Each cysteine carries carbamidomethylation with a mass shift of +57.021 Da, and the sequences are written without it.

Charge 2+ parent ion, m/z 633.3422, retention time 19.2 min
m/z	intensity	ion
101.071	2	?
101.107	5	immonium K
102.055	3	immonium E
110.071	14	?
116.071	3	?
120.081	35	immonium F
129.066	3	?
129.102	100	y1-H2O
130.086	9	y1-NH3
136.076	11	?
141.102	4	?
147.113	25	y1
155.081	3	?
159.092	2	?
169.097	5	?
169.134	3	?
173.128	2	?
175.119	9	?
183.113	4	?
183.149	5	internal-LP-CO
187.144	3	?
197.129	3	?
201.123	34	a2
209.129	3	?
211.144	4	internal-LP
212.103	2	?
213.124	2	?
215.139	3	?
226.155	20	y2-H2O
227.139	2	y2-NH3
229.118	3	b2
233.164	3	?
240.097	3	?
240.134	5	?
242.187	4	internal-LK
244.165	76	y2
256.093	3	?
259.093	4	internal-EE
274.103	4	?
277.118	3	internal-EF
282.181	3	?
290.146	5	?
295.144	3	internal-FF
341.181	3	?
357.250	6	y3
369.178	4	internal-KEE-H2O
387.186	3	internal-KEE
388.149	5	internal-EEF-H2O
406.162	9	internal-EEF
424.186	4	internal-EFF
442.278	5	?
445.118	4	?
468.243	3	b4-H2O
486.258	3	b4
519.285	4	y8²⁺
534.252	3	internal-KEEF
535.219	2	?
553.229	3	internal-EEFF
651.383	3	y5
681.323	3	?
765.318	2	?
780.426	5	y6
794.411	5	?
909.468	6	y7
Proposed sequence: DLKEEFFLPK
Reliability: firm, 99%
Mods: none; Precursor mass error: -0.4 ppm; Bond coverage: 7 of 9; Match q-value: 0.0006; Neutral mass: 1264.670 Da

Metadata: Proteins were proteolysed with trypsin. Setup: Q Exactive, HCD.